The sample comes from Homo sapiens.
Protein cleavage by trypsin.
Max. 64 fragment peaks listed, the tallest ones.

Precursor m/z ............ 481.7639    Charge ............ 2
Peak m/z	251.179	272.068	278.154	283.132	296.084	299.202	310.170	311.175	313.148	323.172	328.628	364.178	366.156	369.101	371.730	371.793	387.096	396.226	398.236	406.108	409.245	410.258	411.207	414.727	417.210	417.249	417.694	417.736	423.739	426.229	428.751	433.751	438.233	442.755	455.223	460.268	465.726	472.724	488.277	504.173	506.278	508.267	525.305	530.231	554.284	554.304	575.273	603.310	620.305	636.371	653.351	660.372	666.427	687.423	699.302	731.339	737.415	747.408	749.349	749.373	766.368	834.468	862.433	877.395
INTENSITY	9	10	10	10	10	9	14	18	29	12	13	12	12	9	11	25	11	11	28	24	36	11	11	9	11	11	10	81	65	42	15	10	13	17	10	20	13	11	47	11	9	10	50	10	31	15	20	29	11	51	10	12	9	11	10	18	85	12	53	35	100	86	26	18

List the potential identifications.
(+57.02)-APTNIVYK
Posterior probability: 85%

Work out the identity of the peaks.
y2 at 310.170, y3 at 409.245, y5 at 636.371, y6 at 737.415, y7 at 834.468, y7++ at 417.736, b5 at 554.284, b6 at 653.351, internal PTN at 313.148, internal PTNI at 426.229

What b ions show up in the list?
b5 and b6.

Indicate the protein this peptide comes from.
Replication protein A 32 kDa subunit (RPA2, P15927), residues 86 to 93.

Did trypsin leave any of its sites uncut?
It has none.

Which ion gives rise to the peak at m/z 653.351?
m/z 653.351 = b6; the first 6 residues (APTNIV), charge 1+.